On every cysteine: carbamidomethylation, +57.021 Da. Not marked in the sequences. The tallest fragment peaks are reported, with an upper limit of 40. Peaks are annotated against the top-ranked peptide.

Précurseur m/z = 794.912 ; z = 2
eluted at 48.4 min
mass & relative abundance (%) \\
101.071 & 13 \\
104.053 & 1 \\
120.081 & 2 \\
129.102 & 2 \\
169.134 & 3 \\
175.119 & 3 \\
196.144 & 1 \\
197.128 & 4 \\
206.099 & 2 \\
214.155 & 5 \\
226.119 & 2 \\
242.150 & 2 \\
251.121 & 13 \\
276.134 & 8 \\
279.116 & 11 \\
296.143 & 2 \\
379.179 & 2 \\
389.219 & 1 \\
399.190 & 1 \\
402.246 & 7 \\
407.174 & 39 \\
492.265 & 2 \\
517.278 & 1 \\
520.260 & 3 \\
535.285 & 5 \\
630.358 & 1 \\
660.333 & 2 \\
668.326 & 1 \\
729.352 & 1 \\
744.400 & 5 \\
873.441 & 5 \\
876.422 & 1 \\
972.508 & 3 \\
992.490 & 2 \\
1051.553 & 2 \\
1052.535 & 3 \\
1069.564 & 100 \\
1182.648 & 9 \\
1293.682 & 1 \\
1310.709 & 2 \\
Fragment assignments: y1 +R 175.119 | y3 +NI 402.246 | y4 +D 517.278 | y5 +L 630.358 | y6 +N 744.400 | y7 +E 873.441 | y8 +V 972.508 | y9 +P 1069.564 | y9++ 535.285 | y10 +I 1182.648 | y11 +Q 1310.709 | b2 +MF 279.116 | b3 +Q 407.174 | b4 +I 520.260 | y9-H2O 1051.553 | y9-NH3 1052.535 | y11-NH3 1293.682 | a2 251.121 | a3 379.179 | a4 492.265 | internal PV-CO 169.134 | internal PV 197.128 | internal QI-CO 214.155 | internal QI 242.150 | internal FQ 276.134 | internal FQI 389.219 | internal PVENLD 668.326 | imm(Q) 101.071 | imm(M) 104.053 | imm(F) 120.081
Rank 1: MFQIPVENLDNIR
Estimated confidence: confident, 99%
PTMs: none | Elemental formula: C70H113N19O21S | Theoretical neutral mass: 1587.8079 Da

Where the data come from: Conditions of this sample: run type: standard. Ions fragmented via HCD. Origin: chemical peptide synthesis.